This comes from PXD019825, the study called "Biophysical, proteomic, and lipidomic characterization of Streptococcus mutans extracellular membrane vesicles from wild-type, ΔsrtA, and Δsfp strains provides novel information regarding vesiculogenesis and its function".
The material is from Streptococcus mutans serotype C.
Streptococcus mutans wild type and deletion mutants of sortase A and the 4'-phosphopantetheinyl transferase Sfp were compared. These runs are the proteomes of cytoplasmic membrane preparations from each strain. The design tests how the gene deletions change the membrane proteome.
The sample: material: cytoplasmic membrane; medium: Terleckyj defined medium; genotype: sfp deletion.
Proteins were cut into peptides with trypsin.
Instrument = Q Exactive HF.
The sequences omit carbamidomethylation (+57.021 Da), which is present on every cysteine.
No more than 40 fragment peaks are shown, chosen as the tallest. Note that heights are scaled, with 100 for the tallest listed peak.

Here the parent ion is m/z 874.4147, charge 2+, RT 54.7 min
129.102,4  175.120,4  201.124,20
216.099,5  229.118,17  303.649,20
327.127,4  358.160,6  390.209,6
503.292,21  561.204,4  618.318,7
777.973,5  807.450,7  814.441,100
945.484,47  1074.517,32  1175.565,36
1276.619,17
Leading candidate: VEENTTEMPVDITNR
Reliability: high
Mods: none | Chemical formula: C71H118N20O29S | Theoretical neutral mass: 1746.8094 Da | Precursor mass error: +3.1 ppm | Bond coverage: 11 of 14 | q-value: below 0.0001 | Source protein: Bifunctional protein PyrR (pyrR, Q8DUP7) | Protein positions: 77-91 | Taxon: Streptococcus mutans | Order not fixed by the main ion series: V1-E2, P9-V10, T13-N14
Peak identities:
129.102,4 [?]  175.120,4 [y1+]  201.124,20 [a2+]
216.099,5 [int. NT]  229.118,17 [b2+]  303.649,20 [?]
327.127,4 [?]  358.160,6 [b3+]  390.209,6 [y3+]
503.292,21 [y4+]  561.204,4 [?]  618.318,7 [y5+]
777.973,5 [?]  807.450,7 [?]  814.441,100 [y7+]
945.484,47 [y8+]  1074.517,32 [y9+]  1175.565,36 [y10+]
1276.619,17 [y11+]